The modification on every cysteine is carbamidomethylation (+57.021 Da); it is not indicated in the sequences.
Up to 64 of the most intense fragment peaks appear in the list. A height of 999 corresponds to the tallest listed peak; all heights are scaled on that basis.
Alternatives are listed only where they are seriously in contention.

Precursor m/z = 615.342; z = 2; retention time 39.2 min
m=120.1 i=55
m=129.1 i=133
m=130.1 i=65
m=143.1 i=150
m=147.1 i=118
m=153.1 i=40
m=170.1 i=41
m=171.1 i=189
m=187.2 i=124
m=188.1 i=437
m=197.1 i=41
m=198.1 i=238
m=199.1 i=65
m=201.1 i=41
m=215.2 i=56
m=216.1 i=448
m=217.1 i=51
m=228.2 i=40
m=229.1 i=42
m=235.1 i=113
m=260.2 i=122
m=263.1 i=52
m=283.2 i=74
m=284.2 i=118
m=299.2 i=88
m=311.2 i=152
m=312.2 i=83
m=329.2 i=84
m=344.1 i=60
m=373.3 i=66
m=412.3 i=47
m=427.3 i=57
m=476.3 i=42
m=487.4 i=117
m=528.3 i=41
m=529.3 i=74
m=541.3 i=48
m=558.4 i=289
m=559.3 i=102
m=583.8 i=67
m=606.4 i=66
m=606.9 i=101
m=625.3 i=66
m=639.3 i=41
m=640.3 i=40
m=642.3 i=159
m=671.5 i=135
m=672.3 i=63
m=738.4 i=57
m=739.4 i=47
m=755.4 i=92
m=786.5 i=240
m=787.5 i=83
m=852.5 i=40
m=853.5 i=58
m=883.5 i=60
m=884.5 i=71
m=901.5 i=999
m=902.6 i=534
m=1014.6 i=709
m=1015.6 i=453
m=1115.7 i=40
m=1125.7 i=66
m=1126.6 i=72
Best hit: NTIDDIANIIK
How sure: firm, 99%
Modifications: none; Calculated mass: 1228.6663 Da; From protein: Leucine--tRNA ligase (leuS, A9A564); Organism: Nitrosopumilus maritimus; Measured neutral mass: 1228.669 Da; Order not shown by the fragments: none
Interpreted peaks: 129.1 = y1-H2O+, 147.1 = y1+, 188.1 = a2+, 198.1 = b2-H2O+, 216.1 = b2+, 260.2 = y2+, 311.2 = b3-H2O+, 329.2 = b3+, 373.3 = y3+, 427.3 = b4-NH3+, 487.4 = y4+, 541.3 = b5-H2O+, 558.4 = y5+, 559.3 = b5+, 606.4 = precursor-H2O++, 671.5 = y6+, 672.3 = b6+, 786.5 = y7+, 787.5 = y7+ iso1, 883.5 = y8-H2O+, 884.5 = y8-NH3+, 901.5 = y8+, 902.6 = y8+ iso1, 1014.6 = y9+, 1015.6 = y9+ iso1, 1115.7 = y10+

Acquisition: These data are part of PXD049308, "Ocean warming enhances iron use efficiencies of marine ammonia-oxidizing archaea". The sample was taken from Nitrosopumilus maritimus SCM1. Proteolytic enzyme: trypsin. Spectrometer: Orbitrap Fusion. Fragments were measured at unit resolution, so match them within 0.5 m/z.